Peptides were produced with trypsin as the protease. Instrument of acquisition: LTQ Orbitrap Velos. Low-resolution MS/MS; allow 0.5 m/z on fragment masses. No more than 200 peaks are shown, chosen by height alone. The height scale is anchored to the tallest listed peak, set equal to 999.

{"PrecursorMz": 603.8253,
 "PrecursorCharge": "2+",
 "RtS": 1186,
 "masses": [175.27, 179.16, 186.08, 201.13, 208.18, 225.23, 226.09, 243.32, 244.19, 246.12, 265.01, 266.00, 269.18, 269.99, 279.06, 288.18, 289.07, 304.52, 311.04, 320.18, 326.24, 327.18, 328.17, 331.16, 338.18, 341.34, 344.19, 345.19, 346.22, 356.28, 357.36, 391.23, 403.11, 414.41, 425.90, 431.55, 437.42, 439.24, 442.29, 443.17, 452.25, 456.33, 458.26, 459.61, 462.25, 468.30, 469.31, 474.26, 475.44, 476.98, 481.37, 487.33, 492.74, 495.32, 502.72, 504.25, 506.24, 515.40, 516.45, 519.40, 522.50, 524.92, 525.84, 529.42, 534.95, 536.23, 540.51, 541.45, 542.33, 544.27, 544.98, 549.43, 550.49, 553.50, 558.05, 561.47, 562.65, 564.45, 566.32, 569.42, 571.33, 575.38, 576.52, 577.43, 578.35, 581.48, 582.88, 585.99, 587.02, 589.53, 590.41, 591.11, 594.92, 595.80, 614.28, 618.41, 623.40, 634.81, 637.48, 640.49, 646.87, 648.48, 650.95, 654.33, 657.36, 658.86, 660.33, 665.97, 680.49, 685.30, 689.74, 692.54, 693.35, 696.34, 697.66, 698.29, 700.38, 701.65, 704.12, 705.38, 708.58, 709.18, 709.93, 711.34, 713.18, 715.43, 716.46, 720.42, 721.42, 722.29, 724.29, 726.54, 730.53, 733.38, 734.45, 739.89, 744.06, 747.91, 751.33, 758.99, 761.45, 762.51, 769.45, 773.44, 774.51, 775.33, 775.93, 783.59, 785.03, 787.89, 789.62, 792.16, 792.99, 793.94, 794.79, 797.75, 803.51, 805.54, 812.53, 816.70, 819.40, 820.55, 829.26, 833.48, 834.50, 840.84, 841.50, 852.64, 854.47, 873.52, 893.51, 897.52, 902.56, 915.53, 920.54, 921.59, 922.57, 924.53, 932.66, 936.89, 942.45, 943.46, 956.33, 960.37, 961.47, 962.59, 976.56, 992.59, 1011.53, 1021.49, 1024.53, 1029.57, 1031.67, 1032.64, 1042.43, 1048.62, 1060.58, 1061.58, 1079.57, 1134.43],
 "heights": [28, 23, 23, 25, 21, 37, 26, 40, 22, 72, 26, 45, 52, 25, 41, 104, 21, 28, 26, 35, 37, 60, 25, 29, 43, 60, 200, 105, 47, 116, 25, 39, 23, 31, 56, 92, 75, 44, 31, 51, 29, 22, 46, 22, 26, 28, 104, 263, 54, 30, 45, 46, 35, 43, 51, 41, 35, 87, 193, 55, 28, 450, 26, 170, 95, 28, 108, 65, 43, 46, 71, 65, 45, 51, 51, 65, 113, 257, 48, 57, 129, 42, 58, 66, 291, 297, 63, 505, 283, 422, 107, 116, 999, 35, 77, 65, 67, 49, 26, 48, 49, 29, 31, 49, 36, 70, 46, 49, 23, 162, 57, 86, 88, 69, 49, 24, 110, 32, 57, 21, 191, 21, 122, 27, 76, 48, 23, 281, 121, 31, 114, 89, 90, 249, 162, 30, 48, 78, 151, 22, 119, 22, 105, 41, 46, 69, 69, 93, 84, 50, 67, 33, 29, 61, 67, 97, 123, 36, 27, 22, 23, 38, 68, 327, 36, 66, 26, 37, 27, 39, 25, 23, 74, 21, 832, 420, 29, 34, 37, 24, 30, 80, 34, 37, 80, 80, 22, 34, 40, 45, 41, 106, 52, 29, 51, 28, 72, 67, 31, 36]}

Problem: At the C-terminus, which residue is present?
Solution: That is lysine (K).

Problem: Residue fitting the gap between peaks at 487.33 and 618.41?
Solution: The separation is 131.08, consistent with methionine (M) at residue mass 131.04.

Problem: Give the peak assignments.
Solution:
474.26	y4
589.53	y5 +D
720.42	y6 +M
833.48	y7 +L
920.54	y8 +S
1048.62	y9 +K
524.92	y9++
487.33	b5
618.41	b6 +M
733.38	b7 +D
961.47	b9 +EV
1060.58	b10 +V
571.33	y5-H2O
269.18	b3-H2O
356.28	b4-H2O
469.31	b5-H2O
715.43	b7-H2O
943.46	b9-H2O
594.92	precursor-H2O++
475.44	y4 M+1
590.41	y5 M+1
721.42	y6 M+1
834.50	y7 M+1
921.59	y8 M+1

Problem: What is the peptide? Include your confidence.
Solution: GTKSLMDEVVK (99%)

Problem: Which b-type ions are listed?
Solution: b5, b6, b7, b9 and b10.

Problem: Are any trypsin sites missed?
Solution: The peptide has 1, after K3.